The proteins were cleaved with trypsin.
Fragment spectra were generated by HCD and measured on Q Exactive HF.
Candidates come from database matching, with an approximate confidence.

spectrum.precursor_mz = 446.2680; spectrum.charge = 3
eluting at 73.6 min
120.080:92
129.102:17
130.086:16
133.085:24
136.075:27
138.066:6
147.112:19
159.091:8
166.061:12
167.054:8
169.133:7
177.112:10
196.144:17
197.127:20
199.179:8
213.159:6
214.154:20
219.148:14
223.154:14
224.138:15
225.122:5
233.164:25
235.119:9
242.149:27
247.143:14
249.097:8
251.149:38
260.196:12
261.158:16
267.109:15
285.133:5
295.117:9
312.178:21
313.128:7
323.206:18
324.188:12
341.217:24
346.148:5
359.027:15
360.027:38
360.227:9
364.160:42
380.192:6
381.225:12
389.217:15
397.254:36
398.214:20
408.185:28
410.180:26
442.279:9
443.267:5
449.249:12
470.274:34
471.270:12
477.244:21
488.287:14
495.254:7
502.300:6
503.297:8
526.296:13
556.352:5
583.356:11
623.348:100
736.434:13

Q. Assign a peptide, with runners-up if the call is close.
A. QLVFLLPEHLK
Reliability: high, 99%

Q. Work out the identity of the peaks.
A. 120.080 (Imm-F) | 129.102 (y(1)-18) | 130.086 (y(1)-17) | 147.112 (y(1)) | 213.159 (int. LV) | 214.154 (a(2)) | 219.148 (int. VF-28) | 223.154 (int. HL-28) | 224.138 (b(2)-18) | 225.122 (b(2)-17) | 233.164 (int. FL-28) | 242.149 (b(2)) | 247.143 (int. VF) | 249.097 (int. EH-18) | 251.149 (int. HL) | 260.196 (y(2)) | 261.158 (int. FL) | 267.109 (int. EH) | 312.178 (y(5)^2) | 323.206 (b(3)-18) | 324.188 (b(3)-17) | 341.217 (b(3)) | 346.148 (int. PEH-18) | 360.227 (int. LVF) | 364.160 (int. PEH) | 380.192 (int. EHL) | 397.254 (y(3)) | 470.274 (b(4)-18) | 477.244 (int. LPEH) | 488.287 (b(4)) | 526.296 (y(4)) | 583.356 (b(5)-18) | 623.348 (y(5)) | 736.434 (y(6))

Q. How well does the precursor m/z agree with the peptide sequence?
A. From the calculated m/z, 446.2711, an error of -6.9 ppm follows.

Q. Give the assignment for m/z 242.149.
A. m/z 242.149 corresponds to b(2), i.e. the first 2 residues (QL), charge 1+.